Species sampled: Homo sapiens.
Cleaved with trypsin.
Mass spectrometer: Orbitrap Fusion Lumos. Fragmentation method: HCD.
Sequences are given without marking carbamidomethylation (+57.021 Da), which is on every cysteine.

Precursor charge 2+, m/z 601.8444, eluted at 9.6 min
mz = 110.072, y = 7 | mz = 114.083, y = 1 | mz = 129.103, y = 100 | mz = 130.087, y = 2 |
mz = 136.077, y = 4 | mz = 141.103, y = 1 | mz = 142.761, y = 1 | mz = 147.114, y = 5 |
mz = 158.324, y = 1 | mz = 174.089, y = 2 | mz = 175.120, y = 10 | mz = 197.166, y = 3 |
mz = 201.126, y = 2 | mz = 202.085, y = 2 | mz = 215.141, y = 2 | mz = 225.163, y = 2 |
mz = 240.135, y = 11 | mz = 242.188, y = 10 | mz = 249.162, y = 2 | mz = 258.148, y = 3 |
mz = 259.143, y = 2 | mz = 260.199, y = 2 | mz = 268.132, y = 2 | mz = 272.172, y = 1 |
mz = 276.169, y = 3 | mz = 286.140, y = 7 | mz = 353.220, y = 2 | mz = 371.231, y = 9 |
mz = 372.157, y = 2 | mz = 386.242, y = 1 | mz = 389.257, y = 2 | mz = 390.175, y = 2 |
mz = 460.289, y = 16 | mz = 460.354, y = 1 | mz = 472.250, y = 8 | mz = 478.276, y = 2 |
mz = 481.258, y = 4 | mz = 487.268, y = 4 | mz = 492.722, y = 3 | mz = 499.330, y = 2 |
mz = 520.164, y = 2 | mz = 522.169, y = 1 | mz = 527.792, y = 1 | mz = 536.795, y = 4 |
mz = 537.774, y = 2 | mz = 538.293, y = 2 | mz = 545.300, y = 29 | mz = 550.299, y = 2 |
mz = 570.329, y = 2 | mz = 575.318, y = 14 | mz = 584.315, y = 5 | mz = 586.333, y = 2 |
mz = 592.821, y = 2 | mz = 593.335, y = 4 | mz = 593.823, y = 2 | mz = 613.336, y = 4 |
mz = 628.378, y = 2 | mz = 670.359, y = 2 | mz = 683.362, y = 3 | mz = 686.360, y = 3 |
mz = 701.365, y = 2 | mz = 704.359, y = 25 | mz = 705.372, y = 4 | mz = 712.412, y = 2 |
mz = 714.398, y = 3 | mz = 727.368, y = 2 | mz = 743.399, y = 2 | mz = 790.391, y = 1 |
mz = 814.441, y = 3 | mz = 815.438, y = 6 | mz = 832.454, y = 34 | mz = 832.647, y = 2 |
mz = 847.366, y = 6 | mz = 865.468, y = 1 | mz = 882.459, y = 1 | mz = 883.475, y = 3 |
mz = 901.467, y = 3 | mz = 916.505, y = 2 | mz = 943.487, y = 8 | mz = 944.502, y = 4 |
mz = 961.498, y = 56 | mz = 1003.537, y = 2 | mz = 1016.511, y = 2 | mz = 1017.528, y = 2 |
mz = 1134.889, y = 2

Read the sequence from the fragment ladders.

Precursor (2+) at m/z 601.8444: neutral mass 1201.674 Da.

y ions read from the C-terminal end; the starting point is water plus a proton (19.018):
y1 175.120: +156.102 = R
y2 276.169: +101.049 = T
y3 389.257: +113.088 = L/I
y4 460.289: +71.032 = A
y5 575.318: +115.029 = D
y6 704.359: +129.041 = E
y7 832.454: +128.095 = K
y8 961.498: +129.044 = E
From the last y ion to the whole peptide (MH+): 241.18 = perhaps K + L/I (order unknown)

b-ion ladder, read starting at the N-terminus, from a single proton (1.007):
b2 242.188: +241.181 = perhaps K + L/I (order unknown)
b3 371.231: +129.043 = E
b4 499.330: +128.099 = K
b5 628.378: +129.048 = E
b6 743.399: +115.021 = D
b7 814.441: +71.042 = A
Taking water and the last b ion from MH+ leaves 370.23 = a gap of unknown composition

Together the steps give [gap 241.181]EKEDALTR, with each open stretch written as its mass. L = Leu or Ile.

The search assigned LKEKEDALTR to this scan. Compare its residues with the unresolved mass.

241.181: LK, 241.179 by calculation
Whole peptide: calculated 1201.667 Da, measured 1201.674.

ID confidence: 99%
Assignments: 961.498 = y8, 832.454 = y7, 545.300 = y9++, 704.359 = y6, 460.289 = y4, 575.318 = y5, 240.135 = int KE-H2O, 242.188 = b2, 175.120 = y1, 371.231 = b3, 943.487 = y8-H2O, 472.250 = y8-H2O++, 815.438 = y7-NH3, 481.258 = y8++, 536.795 = y9-NH3++, 593.335 = precursor-NH3++, 686.360 = y6-H2O, 814.441 = b7, 258.148 = int KE, 276.169 = y2, 225.163 = b2-NH3, 353.220 = b3-H2O, 743.399 = b6, 259.143 = y2-NH3, 628.378 = b5, 499.330 = b4, 389.257 = y3, 215.141 = int LT, 386.242 = int KEK